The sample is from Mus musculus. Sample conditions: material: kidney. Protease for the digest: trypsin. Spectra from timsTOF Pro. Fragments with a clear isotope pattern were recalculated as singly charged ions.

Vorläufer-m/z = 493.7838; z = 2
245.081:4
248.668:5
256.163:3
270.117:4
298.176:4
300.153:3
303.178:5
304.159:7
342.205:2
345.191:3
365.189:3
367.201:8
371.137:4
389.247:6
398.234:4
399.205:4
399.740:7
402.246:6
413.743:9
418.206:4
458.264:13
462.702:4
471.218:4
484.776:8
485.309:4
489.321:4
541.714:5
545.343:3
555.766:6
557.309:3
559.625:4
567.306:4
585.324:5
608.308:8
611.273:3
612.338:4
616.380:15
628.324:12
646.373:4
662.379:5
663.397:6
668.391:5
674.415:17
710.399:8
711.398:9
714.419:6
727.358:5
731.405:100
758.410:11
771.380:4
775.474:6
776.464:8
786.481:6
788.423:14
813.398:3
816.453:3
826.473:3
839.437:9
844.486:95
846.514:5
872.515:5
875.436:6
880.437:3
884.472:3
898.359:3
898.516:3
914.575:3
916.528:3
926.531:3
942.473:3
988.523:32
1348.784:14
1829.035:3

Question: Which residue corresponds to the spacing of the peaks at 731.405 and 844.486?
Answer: For a gap of 113.081, the match is leucine or isoleucine (L/I), with residue mass 113.084.

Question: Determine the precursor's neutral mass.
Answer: With 1.00728 as the proton mass, (m/z − 1.00728) × 2 = 985.553 Da.

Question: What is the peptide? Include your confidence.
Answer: AALDK(+86.04)NLR
Probability correct: 90%

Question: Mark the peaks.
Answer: 256.163 b3, 300.153 int ALD, 402.246 y3, 413.743 y6-H2O^2, 458.264 y7^2, 484.776 prec-H2O^2, 567.306 b5-H2O, 585.324 b5, 616.380 y4, 731.405 y5, 826.473 y6-H2O, 844.486 y6